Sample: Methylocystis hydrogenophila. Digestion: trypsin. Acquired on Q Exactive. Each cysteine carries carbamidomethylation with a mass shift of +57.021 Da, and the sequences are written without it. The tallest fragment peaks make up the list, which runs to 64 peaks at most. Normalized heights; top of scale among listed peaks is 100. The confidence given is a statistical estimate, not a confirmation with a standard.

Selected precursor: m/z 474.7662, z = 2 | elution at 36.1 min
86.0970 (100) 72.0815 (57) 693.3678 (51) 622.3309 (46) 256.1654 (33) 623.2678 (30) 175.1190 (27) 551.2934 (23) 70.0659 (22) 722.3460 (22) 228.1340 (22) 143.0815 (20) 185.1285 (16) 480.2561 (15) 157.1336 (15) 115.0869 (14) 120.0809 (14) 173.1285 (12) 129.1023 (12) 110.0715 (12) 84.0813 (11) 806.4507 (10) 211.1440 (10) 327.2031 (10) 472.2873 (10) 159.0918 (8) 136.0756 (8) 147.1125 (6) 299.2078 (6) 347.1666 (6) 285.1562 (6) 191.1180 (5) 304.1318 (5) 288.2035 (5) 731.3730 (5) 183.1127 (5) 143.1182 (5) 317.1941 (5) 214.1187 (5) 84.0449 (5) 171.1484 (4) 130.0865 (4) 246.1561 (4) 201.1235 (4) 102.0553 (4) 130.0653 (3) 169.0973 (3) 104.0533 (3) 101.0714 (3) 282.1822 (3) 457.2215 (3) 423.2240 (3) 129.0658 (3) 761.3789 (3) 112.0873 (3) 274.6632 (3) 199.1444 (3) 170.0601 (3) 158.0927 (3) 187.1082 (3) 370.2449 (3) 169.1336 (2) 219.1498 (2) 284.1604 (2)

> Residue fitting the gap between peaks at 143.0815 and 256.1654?
For a gap of 113.0839, the match is leucine or isoleucine (L/I), with residue mass 113.0841.

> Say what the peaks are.
y1: 175.1190
y2: 246.1561
y3: 317.1941
y4: 480.2561
y5: 551.2934
y6: 622.3309
y7: 693.3678
y8: 806.4507
b2: 143.0815
b3: 256.1654
b4: 327.2031
y1-17: 158.0927
a2: 115.0869
a4: 299.2078
internal-AL-28: 157.1336
internal-AL: 185.1285
internal-AAA: 214.1187
Imm-L/I: 86.0970
Imm-R-17: 112.0873
Imm-Y: 136.0756

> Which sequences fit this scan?
AALAAAYAAR, very strong, 99%

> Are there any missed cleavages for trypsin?
No missed sites.

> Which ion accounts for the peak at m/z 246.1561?
At m/z 246.1561 the ion is y2, which denotes the last 2 residues (AR), charge 1+.

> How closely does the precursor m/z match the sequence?
The theoretical m/z is 474.7667, which gives an error of -1.1 ppm.

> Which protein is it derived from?
L,D-transpeptidase family protein (F7D13_11850, A0ABX6EJN4, Methylocystis rosea), residues 129 to 138.